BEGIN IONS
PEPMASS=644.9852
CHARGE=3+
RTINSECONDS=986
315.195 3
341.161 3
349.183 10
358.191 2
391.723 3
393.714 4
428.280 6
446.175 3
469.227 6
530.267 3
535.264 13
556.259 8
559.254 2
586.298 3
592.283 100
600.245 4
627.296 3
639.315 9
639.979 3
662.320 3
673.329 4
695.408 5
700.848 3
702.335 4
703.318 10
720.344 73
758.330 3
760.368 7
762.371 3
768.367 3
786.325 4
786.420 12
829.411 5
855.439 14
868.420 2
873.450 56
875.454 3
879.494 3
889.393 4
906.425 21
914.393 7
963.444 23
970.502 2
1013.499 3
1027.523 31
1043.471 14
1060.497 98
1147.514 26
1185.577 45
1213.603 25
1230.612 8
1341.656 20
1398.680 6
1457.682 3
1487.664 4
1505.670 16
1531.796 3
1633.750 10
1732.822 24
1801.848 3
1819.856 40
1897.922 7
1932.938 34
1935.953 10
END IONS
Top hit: ISVKPTC[Carbamidomethyl]SPGWQGWSSR (almost certain, 99%)
PTMs: carbamidomethylation on C7 | Calculated mass: 1931.9312 Da | Precursor error: +1.3 ppm | Matched intensity: 81% | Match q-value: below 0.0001 | Organism: Mus musculus
Fragment assignments:
349.183: y3
535.264: y4
592.283: y5
720.344: y6
906.425: y7
963.444: y8
1060.497: y9
1147.514: y10
1505.670: y13
1633.750: y14
1732.822: y15
1819.856: y16
428.280: b4
786.420: b7
393.714: b7(2+)
873.450: b8
970.502: b9
1027.523: b10
1213.603: b11
1341.656: b12
1398.680: b13
702.335: y6-H2O
703.318: y6-NH3
889.393: y7-NH3
1043.471: y9-NH3
1487.664: y13-H2O
1801.848: y16-H2O
855.439: b8-H2O
662.320: b12-H2O(2+)
639.315: p-NH3(3+)
1932.938: p
341.161: PGW internal
600.245: PTC[Carbamidomethyl]SPG internal

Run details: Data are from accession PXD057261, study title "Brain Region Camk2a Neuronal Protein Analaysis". Organism(s): Mus musculus. Sample details: extract: BONCAT-labelled protein enrichment (DBCO beads). Proteins were proteolysed with trypsin. Mass spectrometer used: timsTOF Pro.